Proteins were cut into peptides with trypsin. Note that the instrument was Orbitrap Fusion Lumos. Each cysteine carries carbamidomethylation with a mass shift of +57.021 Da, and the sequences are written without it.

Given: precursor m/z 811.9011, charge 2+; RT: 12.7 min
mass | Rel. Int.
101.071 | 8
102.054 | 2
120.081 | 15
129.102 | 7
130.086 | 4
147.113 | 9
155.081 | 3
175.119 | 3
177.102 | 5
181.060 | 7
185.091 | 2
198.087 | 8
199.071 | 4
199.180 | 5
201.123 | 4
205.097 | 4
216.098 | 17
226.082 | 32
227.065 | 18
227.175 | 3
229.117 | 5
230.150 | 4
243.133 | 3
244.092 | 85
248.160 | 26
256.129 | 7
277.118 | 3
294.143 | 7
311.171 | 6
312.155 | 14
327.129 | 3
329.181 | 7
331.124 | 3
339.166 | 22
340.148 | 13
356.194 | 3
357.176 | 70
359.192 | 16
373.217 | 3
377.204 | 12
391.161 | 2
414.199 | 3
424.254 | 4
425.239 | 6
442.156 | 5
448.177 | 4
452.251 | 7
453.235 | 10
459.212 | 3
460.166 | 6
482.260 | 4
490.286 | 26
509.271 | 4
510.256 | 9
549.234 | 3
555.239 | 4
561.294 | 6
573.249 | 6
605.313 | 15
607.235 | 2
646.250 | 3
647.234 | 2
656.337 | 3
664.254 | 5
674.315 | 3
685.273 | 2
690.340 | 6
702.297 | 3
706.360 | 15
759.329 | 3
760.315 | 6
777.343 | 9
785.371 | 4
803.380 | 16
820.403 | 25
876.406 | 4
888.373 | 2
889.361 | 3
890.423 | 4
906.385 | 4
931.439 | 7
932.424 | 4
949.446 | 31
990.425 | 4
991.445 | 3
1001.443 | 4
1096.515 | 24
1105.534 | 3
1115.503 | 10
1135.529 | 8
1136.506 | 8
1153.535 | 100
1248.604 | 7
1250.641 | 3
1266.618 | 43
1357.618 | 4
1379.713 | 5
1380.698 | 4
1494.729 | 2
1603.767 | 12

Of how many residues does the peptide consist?
The peptide has 14 residues.

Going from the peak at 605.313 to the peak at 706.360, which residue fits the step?
Gap of 101.047 observed, consistent with residue mass 101.048 for threonine (T).

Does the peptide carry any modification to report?
Modifications to report: none.

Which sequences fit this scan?
QDILGFENTDLETK
Posterior probability: 99%
Could also be: -

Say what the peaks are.
147.11 y1; 248.16 y2; 377.20 y3; 490.29 y4; 605.31 y5; 706.36 y6; 820.40 y7; 949.45 y8; 1096.52 y9; 1153.54 y10; 1266.62 y11; 1379.71 y12; 1494.73 y13; 244.09 b2; 357.18 b3; 129.10 y1-H2O; 130.09 y1-NH3; 230.15 y2-H2O; 359.19 y3-H2O; 931.44 y8-H2O; 932.42 y8-NH3; 1135.53 y10-H2O; 1136.51 y10-NH3; 1248.60 y11-H2O; 226.08 b2-H2O; 227.07 b2-NH3; 339.17 b3-H2O; 340.15 b3-NH3; 452.25 b4-H2O; 453.24 b4-NH3; 509.27 b5-H2O; 510.26 b5-NH3; 656.34 b6-H2O; 1115.50 b10-H2O; 1357.62 b12-H2O; 101.07 a1; 216.10 a2; 329.18 a3; 177.10 internal-GF-CO; 199.18 internal-IL-CO; 201.12 internal-DI-CO; 205.10 internal-GF; 227.18 internal-IL; 229.12 internal-DI; 243.13 internal-LE; 277.12 internal-FE; 331.12 internal-NTD; 391.16 internal-FEN; 460.17 internal-ENTD; 102.05 imm E; 120.08 imm F

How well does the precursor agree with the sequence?
The error is +2.5 ppm relative to the theoretical m/z of 811.8990.